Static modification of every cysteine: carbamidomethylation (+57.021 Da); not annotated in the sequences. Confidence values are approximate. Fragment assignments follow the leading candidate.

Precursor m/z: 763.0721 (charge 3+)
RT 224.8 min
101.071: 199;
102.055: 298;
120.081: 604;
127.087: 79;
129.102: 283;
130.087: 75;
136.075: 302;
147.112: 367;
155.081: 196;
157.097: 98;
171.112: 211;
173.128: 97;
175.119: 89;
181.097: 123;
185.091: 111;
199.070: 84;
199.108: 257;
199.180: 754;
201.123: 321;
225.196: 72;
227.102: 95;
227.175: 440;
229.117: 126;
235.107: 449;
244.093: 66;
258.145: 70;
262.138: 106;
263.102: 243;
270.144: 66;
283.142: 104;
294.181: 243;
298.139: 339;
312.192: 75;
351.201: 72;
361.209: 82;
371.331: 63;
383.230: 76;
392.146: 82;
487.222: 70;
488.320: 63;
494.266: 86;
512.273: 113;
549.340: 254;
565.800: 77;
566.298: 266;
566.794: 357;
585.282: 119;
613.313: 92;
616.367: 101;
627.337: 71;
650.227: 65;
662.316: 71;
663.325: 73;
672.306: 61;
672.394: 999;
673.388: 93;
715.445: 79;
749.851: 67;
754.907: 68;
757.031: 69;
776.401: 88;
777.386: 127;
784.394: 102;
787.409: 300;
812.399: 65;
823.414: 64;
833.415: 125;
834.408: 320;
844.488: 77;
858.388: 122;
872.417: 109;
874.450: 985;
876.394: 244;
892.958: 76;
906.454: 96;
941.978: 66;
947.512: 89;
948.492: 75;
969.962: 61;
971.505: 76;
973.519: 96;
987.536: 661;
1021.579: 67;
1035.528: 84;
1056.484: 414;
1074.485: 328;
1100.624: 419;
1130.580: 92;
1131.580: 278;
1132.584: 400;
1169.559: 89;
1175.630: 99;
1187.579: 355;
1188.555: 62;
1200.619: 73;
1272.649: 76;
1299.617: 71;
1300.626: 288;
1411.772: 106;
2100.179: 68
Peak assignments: 147.112 y1+ | 262.138 y2+ | 361.209 y3+ | 672.394 y6+ | 787.409 y7+ | 874.450 y8+ | 987.536 y9+ | 494.266 y9++ | 1100.624 y10+ | 227.175 b2+ | 876.394 b9+ | 1074.485 b11+ | 1187.579 b12+ | 129.102 y1-H2O+ | 130.087 y1-NH3+ | 892.958 y17-NH3++ | 858.388 b9-H2O+ | 1056.484 b11-H2O+ | 1169.559 b12-H2O+ | 199.180 a2+ | 258.145 int. ISG | 294.181 int. PTL-H2O | 312.192 int. PTL | 102.055 imm. E
Assignment: LISGDSSSEPTLLLSDPTLVDK 0.99
Precursor error: +4.5 ppm; Intensity explained: 43%; Cleavages seen: 11 of 21; Stretches of unproven order: S3-E9, P10-T11, P17-L19

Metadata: This sample is of Homo sapiens origin. Sample details: fraction: 08. The proteins were cleaved with trypsin. Which fragmentation method? HCD.